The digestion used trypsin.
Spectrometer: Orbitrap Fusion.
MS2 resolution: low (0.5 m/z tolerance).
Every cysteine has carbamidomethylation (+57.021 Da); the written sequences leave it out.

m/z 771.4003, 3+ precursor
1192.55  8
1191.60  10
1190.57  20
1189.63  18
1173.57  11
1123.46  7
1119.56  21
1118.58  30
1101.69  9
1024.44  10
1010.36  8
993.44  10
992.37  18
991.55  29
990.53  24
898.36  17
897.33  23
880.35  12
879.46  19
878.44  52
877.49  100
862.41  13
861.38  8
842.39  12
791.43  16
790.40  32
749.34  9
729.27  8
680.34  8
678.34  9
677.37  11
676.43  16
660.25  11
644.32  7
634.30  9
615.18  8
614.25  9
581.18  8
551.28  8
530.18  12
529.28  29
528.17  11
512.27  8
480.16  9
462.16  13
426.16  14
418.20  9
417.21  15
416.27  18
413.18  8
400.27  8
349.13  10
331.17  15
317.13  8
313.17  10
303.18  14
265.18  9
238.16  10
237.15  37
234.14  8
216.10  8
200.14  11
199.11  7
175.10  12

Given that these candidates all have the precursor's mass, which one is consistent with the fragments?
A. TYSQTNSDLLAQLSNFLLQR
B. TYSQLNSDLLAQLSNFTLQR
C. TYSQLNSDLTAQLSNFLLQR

TYSQTNSDLLAQLSNFLLQR (A). In terms of matched b and y ions, the counts are 17 for A, 6 for B and 14 for C.

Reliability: very high, 99%
Assignments: 175.10 -> y1; 237.15 -> a2; 265.18 -> b2 or y4(2+); 303.18 -> y2; 416.27 -> y3; 462.16 -> b4-18; 480.16 -> b4; 512.27 -> y4-17; 529.28 -> y4; 530.18 -> y4 M+1; 581.18 -> b5; 676.43 -> y5; 790.40 -> y6; 791.43 -> y6 M+1; 877.49 -> y7; 878.44 -> y7 M+1; 897.33 -> b8; 898.36 -> b8 M+1; 990.53 -> y8; 1010.36 -> b9; 1024.44 -> y18(2+); 1118.58 -> y9; 1119.56 -> y9 M+1; 1123.46 -> b10; 1189.63 -> y10